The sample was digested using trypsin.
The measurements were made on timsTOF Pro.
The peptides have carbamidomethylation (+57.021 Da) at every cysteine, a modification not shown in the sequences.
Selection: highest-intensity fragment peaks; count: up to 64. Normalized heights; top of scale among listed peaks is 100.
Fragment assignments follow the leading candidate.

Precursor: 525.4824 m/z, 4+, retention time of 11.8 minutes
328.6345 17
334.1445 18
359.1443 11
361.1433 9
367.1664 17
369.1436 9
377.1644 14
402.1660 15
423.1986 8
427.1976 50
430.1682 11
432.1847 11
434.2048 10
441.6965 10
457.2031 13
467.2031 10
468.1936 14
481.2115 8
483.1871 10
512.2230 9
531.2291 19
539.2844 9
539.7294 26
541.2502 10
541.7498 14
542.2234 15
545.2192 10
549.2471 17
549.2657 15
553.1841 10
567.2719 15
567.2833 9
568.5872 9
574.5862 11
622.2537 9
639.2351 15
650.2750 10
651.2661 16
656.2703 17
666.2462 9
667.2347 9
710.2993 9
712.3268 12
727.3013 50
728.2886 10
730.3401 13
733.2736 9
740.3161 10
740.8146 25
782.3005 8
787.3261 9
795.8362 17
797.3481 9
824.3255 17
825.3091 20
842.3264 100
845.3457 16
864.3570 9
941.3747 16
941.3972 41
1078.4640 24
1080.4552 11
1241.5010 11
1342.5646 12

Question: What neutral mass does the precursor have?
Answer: The m/z less the proton mass (1.00728), all multiplied by 4, is 2097.900 Da.

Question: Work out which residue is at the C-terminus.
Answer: Arginine, i.e. R.

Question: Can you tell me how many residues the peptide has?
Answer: It contains 18 residues.

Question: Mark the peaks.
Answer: y5++ 328.6345 | b4-H2O 361.1433 | internal-QHT 367.1664 | y3 427.1976 | y9++ 539.7294 | y4 542.2234 | y5-NH3 639.2351 | y5 656.2703 | y6 727.3013 | y12++ 740.3161 | y13-NH3++ 795.8362 | y7-H2O 824.3255 | y7-NH3 825.3091 | y7 842.3264 | y8 941.3972 | y9 1078.4640 | y10 1241.5010 | y11 1342.5646

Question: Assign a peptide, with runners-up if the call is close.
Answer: GSFSIQHTYHVDANDHDR
Certainty: 99%